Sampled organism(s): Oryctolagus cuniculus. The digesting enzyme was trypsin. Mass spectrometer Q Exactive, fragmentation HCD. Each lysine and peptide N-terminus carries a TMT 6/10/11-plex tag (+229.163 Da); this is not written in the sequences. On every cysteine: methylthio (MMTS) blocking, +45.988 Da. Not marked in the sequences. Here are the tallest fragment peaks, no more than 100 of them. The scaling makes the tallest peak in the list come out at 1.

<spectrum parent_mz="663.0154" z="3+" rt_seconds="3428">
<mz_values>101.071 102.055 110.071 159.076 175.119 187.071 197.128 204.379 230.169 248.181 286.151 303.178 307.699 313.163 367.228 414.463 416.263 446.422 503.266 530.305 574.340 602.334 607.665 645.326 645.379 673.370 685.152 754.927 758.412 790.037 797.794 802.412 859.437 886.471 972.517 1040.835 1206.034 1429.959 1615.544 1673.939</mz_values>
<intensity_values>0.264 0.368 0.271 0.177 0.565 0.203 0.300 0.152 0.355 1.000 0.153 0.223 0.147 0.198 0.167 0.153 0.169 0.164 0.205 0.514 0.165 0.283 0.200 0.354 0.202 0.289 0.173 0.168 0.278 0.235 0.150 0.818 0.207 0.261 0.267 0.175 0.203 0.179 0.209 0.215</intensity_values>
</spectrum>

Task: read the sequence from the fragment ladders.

The neutral mass of the precursor (m/z 663.0154, 3+) is 1986.024 Da.

From a start of water plus a proton (19.018), the y ions read from the C-terminal end:
y1 175.119: +156.101 = R
y2 303.178: +128.059 = Q
y3 416.263: +113.085 = L/I
y4 530.305: +114.042 = N
y5 645.326: +115.021 = D
y6 758.412: +113.086 = L/I
y7 886.471: +128.059 = Q
What remains between the final y ion and the whole peptide (MH+)? 1100.56 = a gap of unknown composition

b series, read from the N-terminus, beginning at a proton (1.007):
b 503.266: +502.259 = a gap, perhaps S + W, after taking off the terminal +229.16
b 602.334: +99.068 = V
b 673.370: +71.036 = A
b 802.412: +129.042 = E
b 972.517: +170.105 = a gap, perhaps A + V, or G + L/I

Across the two ladders, b 972.517 to the complement of y 886.471: 129.05 = E

These singly charged ions give only part of the sequence: [502.259]VAE[170.105]EQLDNLQR. I and L are not distinguished.

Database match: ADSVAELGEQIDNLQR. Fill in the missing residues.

Gap 502.259 -> (tmt)-ADS (502.259)
Gap 170.105 -> LG (170.106)
Whole peptide: calculated 1986.022 Da, measured 1986.024.

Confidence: almost certain, 99%
Marked peaks:
imm Q	101.071
imm E	102.055
internal GE-CO	159.076
y1	175.119
internal GE	187.071
whole tag	230.169
y2-NH3	286.151
y2	303.178
y3	416.263
b3	503.266
y4	530.305
a4	574.340
b4	602.334
y5	645.326
a5	645.379
b5	673.370
y6	758.412
b6	802.412
y7	886.471
b8	972.517